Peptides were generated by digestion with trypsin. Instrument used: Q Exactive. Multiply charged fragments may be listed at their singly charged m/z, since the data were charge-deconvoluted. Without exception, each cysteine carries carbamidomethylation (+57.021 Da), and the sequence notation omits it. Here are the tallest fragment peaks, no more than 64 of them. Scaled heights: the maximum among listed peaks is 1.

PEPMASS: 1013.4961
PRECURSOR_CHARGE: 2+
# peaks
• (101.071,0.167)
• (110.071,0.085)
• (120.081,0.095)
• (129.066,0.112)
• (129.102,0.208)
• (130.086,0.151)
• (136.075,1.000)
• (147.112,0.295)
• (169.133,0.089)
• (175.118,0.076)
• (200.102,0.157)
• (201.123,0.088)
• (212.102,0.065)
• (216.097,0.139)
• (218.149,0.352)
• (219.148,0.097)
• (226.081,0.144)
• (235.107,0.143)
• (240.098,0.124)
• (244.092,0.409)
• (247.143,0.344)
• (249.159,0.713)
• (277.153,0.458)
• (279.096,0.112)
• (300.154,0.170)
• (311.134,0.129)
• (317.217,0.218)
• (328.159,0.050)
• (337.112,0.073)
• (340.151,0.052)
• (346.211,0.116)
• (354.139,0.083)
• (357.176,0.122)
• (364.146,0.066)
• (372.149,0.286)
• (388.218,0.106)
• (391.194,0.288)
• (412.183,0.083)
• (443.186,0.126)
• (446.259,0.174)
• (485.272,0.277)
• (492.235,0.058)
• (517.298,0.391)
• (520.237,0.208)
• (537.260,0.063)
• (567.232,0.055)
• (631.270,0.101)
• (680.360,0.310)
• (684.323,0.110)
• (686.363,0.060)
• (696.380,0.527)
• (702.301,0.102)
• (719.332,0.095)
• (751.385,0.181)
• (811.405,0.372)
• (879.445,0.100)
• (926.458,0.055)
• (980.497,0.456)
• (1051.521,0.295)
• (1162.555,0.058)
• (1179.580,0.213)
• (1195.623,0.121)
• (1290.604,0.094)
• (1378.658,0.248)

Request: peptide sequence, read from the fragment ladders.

With m/z 1013.4961 and charge 2+, the precursor has a neutral mass of 2024.978 Da.

In the y series, reading runs from the C-terminus and begins at water plus a proton (19.018):
y1 147.112: +128.094 = K
y2 218.149: +71.037 = A
y3 317.217: +99.068 = V
y4 446.259: +129.042 = E
y5 517.298: +71.039 = A
y6 680.360: +163.062 = Y
y7 751.385: +71.025 = A
y8 879.445: +128.060 = Q
y9 980.497: +101.052 = T
y10 1051.521: +71.024 = A
y11 1179.580: +128.059 = Q
What is left from the last y ion to MH+: 846.40 = a gap (residues unknown)

b series | from N-terminus | start H+ (1.007):
b2 277.153: +276.146 = a gap (could be L/I + Y, in either order)
b3 391.194: +114.041 = N
b4 520.237: +129.043 = E
b6 719.332: +199.095 = a gap (could be A + Q, in either order)

From b 719.332, y 1179.580 and the neutral mass: 128.08 = Q

Sequence with mass gaps: [276.146 Da]NE[199.095 Da]QQATQAYAEVAK.

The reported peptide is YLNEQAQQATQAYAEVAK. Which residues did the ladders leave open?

The gap of 276.146 is YL, calculated 276.147.
The gap of 199.095 is QA, calculated 199.096.
Its calculated mass is 2024.980 Da, and the precursor gives 2024.978.

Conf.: confident
What each peak is: 101.071 -> imm Q, 129.102 -> y1-H2O, 130.086 -> y1-NH3, 136.075 -> imm Y, 147.112 -> y1, 200.102 -> internal-QA, 201.123 -> y2-NH3, 216.097 -> internal-NE-CO, 218.149 -> y2, 226.081 -> internal-NE-H2O, 235.107 -> internal-AY, 244.092 -> internal-NE, 249.159 -> a2, 277.153 -> b2, 300.154 -> internal-AEV, 317.217 -> y3, 328.159 -> internal-QAQ, 354.139 -> internal-NEQ-H2O, 357.176 -> internal-LNE, 364.146 -> internal-YAE, 372.149 -> internal-NEQ, 391.194 -> b3, 443.186 -> internal-NEQA, 446.259 -> y4, 517.298 -> y5, 520.237 -> b4, 631.270 -> b5-NH3, 680.360 -> y6, 702.301 -> b6-NH3, 719.332 -> b6, 751.385 -> y7, 879.445 -> y8, 980.497 -> y9, 1051.521 -> y10, 1162.555 -> y11-NH3, 1179.580 -> y11